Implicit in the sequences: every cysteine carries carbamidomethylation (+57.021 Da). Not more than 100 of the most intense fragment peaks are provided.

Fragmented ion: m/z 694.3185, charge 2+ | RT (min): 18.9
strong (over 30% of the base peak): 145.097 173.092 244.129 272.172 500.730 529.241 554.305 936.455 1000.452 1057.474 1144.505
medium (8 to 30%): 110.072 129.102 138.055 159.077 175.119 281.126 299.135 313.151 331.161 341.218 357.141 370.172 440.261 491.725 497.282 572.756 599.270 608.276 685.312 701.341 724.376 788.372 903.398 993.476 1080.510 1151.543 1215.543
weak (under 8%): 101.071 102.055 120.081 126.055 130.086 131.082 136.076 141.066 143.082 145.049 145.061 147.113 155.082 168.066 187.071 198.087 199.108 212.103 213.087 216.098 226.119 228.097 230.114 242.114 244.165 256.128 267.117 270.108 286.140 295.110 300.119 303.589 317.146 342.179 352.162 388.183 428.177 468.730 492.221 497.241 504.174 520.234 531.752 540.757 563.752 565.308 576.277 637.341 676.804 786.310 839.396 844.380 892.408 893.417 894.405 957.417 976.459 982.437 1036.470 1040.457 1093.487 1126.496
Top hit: TAASGPDSM(+15.99)GGPAPR
How sure: 99%
Competing matches: none close
Modified residues: oxidation on M9
Molecular formula: C55H90N18O22S
Matched intensity: 84%
Backbone bonds with an ion: 12 of 14
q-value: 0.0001
Protein: Protein YIF1A (Yif1a, Q91XB7)
Residues: 251-265
Neutral mass: 1386.622 Da
Order not fixed by the main ion series: T1-A2, P12-A13
Peak annotations: 131.082 [int(AS-CO)] | 141.066 [int(AS-H2O)] | 143.082 [int(AA)] | 145.061 [int(SG)] | 145.097 [a2] | 155.082 [b2-H2O] | 159.077 [int(AS)] | 173.092 [b2] | 175.119 [y1] | 198.087 [int(ASG-H2O)] | 212.103 [int(GGP)] | 213.087 [int(PD)] | 216.098 [int(ASG)] | 226.119 [b3-H2O] | 230.114 [int(AAS)] | 242.114 [int(SGP)] | 244.129 [b3] | 270.108 [int(GPD)] | 272.172 [y2] | 300.119 [int(PDS)] | 313.151 [b4-H2O] | 331.161 [b4] | 357.141 [int(SGPD)] | 370.172 [b5-H2O] | 388.183 [b5] | 440.261 [y4] | 468.730 [y10-CH4SO(2+)] | 491.725 [y10-H2O(2+)] | 492.221 [y10-NH3(2+)] | 497.241 [y11-CH4SO(2+)] | 497.282 [y5] | 500.730 [y10(2+)] | 504.174 [int(PDSM(+15.99)G)] | 520.234 [y11-H2O(2+)] | 529.241 [y11(2+)] | 540.757 [y12-CH4SO(2+)] | 554.305 [y6] | 563.752 [y12-H2O(2+)] | 572.756 [y12(2+)] | 576.277 [y13-CH4SO(2+)] | 599.270 [y13-H2O(2+)] | 608.276 [y13(2+)] | 637.341 [y7-CH4SO] | 685.312 [p-H2O(2+)] | 701.341 [y7] | 724.376 [y8-CH4SO] | 788.372 [y8] | 839.396 [y9-CH4SO] | 903.398 [y9] | 936.455 [y10-CH4SO] | 982.437 [y10-H2O] | 993.476 [y11-CH4SO] | 1000.452 [y10] | 1057.474 [y11] | 1080.510 [y12-CH4SO] | 1126.496 [y12-H2O] | 1144.505 [y12] | 1151.543 [y13-CH4SO] | 1215.543 [y13]

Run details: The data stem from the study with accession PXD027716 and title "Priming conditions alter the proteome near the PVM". The sample was taken from Mus musculus. Experimental condition: strain: T. gondii ME49 expressing GFP and luciferase; material: bone marrow-derived dendritic cells; treatment: Toxoplasma gondii infection; time: 2 h post-infection. Enzymatic digestion was performed using trypsin. Spectra were acquired by HCD fragmentation; the instrument was Q Exactive HF.